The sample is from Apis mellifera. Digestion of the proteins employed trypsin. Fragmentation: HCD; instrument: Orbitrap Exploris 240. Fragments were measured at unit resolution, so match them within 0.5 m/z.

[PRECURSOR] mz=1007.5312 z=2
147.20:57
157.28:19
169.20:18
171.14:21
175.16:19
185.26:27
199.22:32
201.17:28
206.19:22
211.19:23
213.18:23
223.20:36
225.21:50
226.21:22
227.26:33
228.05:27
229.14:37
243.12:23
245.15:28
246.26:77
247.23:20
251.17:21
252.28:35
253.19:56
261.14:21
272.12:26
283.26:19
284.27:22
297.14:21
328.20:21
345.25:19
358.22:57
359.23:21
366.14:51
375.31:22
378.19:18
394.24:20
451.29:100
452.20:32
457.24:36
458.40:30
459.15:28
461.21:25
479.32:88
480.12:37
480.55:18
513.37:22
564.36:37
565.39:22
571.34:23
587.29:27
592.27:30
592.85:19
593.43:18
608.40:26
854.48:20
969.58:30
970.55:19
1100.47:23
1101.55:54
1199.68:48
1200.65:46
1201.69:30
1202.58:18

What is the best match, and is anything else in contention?
- LLDHIFDDMVIDELVVK [firm, 99%]

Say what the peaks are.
{"479.32": "b4", "246.26": "y2", "147.20": "y1", "1199.68": "b10", "1200.65": "b10 iso1", "227.26": "b2", "199.22": "a2", "592.27": "b5", "969.58": "b8", "1100.47": "b9", "854.48": "b7", "970.55": "b8 iso1", "345.25": "y3"}

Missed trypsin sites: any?
Zero missed sites.

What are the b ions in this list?
b2, b4, b5, b7, b8, b9 and b10.